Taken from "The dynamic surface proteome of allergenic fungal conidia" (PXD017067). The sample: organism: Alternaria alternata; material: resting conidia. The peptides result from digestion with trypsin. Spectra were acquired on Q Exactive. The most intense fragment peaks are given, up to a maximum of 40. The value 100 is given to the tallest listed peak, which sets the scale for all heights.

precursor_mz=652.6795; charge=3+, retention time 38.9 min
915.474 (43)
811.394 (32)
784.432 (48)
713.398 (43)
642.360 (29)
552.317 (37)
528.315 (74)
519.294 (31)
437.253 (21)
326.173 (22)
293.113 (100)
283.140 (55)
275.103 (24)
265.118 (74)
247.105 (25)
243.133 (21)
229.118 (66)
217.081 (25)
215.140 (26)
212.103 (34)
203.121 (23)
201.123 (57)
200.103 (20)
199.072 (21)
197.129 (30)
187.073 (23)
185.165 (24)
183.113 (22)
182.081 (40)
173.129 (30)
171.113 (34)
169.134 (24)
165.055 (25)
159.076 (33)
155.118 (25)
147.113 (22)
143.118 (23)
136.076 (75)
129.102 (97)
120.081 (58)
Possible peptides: {"VAAQTAAESIVMAANPNAVK": 0.90}
Modifications: none; Monoisotopic mass: 1955.0146 Da; Error: +1.1 ppm; Cleavages seen: 7 of 19; Observed mass: 1955.017 Da
Interpreted peaks: 147.11 [y1]; 528.32 [y5]; 642.36 [y6]; 713.40 [y7]; 784.43 [y8]; 915.47 [y9]; 171.11 [b2]; 129.10 [y1-H2O]; 811.39 [b9-H2O]; 143.12 [a2]; 283.14 [internal ANP]